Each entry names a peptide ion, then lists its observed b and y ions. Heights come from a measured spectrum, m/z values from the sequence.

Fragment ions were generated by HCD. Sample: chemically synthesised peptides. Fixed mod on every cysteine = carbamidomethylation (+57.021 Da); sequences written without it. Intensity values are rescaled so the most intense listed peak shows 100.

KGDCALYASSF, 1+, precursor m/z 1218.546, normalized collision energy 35
166.086 3 y1+
186.124 3 b2+
253.118 3 y2+
301.151 26 b3+
340.150 2 y3+
461.181 16 b4+
532.218 59 b5+
574.251 8 y5+
645.302 100 b6+
758.372 1 y7+
808.366 65 b7+
879.403 53 b8+
966.435 18 b9+
1053.467 8 b10+

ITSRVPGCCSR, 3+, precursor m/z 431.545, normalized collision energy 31
175.119 6 y1+
215.139 3 b2+
262.151 1 y2+
368.647 3 y6++
422.182 2 y3+
458.272 2 b4+
496.232 2 y8++
539.748 43 y9++
590.271 100 y10++
639.234 4 y5+
736.286 17 y6+
835.355 5 y7+

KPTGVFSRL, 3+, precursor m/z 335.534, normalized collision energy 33
132.102 12 y1+
226.155 35 b2+
288.203 6 y2+
327.203 20 b3+
375.235 100 y3+
384.224 51 b4+
483.293 23 b5+
522.303 83 y4+
621.372 4 y5+